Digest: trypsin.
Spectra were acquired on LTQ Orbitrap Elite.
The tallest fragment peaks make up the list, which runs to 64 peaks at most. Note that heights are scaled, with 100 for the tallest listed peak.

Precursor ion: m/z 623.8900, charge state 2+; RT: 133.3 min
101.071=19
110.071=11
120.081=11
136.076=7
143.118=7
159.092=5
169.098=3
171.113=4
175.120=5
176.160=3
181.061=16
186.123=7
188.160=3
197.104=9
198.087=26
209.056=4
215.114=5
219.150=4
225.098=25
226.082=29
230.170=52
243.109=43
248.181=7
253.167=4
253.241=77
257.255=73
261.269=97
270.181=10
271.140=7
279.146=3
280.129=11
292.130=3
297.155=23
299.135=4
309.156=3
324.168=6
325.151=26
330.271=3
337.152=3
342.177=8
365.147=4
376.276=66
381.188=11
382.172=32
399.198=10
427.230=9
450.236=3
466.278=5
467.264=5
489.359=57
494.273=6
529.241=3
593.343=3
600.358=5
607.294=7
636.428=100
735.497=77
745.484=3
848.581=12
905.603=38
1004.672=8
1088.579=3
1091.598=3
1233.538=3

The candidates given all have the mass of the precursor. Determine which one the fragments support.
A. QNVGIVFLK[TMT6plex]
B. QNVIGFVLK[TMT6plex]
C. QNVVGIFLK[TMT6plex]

Answer: A, QNVGIVFLK[TMT6plex].

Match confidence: secure
Annotation: y3 = 636.428, y4 = 735.497, y1 = 376.276, y2 = 489.359, tag ion = 230.170, b2 = 243.109, y6 = 905.603, b4-NH3 = 382.172, b2-NH3 = 226.082, b3-NH3 = 325.151, b2-H2O = 225.098, a1 = 101.071, y5 = 848.581, b4-H2O = 381.188, imm. F = 120.081, b4 = 399.198, int. VGI = 270.181, b3 = 342.177, y7 = 1004.672, int. GI-CO = 143.118, int. NVG = 271.140, b5-H2O = 494.273, b3-H2O = 324.168, a2 = 215.114, int. GI = 171.113, b6-H2O = 593.343